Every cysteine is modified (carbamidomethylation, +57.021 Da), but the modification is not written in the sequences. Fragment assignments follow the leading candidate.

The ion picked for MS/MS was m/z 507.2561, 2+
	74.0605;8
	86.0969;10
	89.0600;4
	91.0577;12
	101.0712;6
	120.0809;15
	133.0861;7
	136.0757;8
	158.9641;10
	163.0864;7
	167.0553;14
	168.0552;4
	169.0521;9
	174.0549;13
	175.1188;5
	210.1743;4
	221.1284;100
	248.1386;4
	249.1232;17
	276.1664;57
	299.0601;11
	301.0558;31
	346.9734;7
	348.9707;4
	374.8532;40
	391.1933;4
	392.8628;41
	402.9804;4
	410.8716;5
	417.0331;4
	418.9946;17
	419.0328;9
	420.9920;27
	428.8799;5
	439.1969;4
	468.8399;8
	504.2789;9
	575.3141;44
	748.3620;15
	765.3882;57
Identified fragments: 175.1188 = y1; 276.1664 = y2; 391.1933 = y3; 504.2789 = y4; 575.3141 = y5; 765.3882 = y6; 249.1232 = b2; 439.1969 = b3; 748.3620 = y6-17; 74.0605 = a1; 221.1284 = a2; 86.0969 = L/I immonium; 120.0809 = F immonium
Candidate sequences: {"TFW(+3.99)ALDTR": "very likely, 90%"}
Calculated monoisotopic mass: 1012.4978 Da; Share of listed intensity explained: 53%; Backbone bonds with an ion: 6 of 7; Source protein: A-type ATP synthase subunit A (atpA, A0A060HN08); Taxon: Nitrososphaera viennensis; Observed mass: 1012.498 Da; Order not fixed by the main ion series: T1-F2

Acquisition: Material from Nitrososphaera viennensis EN76 was analysed. Recorded for this sample: strain: EN76; material: membrane fraction; medium: freshwater medium with ammonium chloride and pyruvate; setting: continuous bioreactor culture; extract: n-dodecyl-beta-D-maltoside solubilised membrane proteins, gel bands. Peptides were generated by digestion with trypsin. Instrument | Q Exactive HF. These are deconvoluted peaks, so an ion of higher charge, the precursor included, can appear at its 1+ m/z.